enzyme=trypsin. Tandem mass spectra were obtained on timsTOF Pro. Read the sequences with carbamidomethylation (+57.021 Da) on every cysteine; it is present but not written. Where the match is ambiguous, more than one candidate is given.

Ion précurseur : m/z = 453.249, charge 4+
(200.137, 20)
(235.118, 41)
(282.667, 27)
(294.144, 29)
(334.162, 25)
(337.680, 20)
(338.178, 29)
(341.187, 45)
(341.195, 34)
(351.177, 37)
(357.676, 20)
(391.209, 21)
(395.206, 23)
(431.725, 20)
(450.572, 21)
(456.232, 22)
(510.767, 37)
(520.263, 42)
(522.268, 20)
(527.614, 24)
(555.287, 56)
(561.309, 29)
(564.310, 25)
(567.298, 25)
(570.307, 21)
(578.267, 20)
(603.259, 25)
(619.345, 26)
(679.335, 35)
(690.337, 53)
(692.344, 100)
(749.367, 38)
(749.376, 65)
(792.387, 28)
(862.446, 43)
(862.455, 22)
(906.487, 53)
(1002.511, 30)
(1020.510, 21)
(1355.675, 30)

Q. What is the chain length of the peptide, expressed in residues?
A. Peptide length = 17 residues.

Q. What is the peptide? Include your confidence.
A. TKPHVNIGTIGHVDHGK (0.99)

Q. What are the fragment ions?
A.
  341.20 y3
  555.29 y5
  692.34 y6
  749.37 y7
  862.46 y8
  431.73 y8 2+
  1020.51 y10
  510.77 y10 2+
  567.30 y11 2+
  527.61 y15 3+
  570.31 y16 3+
  1002.51 y10-H2O
  619.35 b12-H2O 2+
  351.18 int HVN
  561.31 int PHVNI

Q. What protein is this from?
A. Elongation factor Tu (tuf1, Q2YM08), residues 9 to 25.